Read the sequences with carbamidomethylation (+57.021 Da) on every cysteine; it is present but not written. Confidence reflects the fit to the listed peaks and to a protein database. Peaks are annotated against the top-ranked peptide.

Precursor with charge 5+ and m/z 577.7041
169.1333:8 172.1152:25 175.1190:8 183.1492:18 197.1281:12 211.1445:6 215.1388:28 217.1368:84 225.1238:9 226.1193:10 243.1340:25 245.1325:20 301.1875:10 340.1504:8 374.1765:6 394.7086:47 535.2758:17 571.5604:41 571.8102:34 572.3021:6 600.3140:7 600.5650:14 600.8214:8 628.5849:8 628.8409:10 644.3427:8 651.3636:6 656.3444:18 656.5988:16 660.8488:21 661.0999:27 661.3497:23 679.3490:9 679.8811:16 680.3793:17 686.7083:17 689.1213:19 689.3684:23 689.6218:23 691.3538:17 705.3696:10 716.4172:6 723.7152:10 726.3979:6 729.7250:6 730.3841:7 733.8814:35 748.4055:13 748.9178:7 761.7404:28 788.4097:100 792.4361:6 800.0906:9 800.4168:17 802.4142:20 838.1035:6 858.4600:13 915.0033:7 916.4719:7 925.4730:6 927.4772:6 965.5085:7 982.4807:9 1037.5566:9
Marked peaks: 175.12: y1; 691.35: y7; 788.41: y8; 394.71: y8(2+); 925.47: y9; 982.48: y10; 705.37: y15(2+); 733.88: y16(2+); 965.51: y20(2+); 686.71: y21(3+); 761.74: y23(3+); 800.09: y24(3+); 245.13: b2; 374.18: b3; 802.41: b15(2+); 535.28: b15(3+); 217.14: a2; 183.15: internal PI-CO; 211.14: internal PI; 215.14: internal LE-CO; 225.12: internal LE-H2O; 226.12: internal PQ; 243.13: internal LE
Possible peptides:
#1 MLEIDPQKVNIHGGAVSLGHPIGMSGAR, probability 99%
Modifications: none | Backbone bonds with an ion: 14 of 27 | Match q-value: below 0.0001 | Protein: Acetyl-CoA acetyltransferase, mitochondrial (Acat1, Q8QZT1)

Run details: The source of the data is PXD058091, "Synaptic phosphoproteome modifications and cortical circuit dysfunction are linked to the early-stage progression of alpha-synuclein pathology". The sample under study is from Mus musculus. Sample conditions: strain: C57; material: sensorimotor cortex homogenate; treatment: monomeric alpha-synuclein (control); time: 3 months post-injection; extract: phosphopeptide enrichment (PolyMAC). The digest was prepared with trypsin. How were the spectra acquired? On Orbitrap Fusion Lumos, using HCD.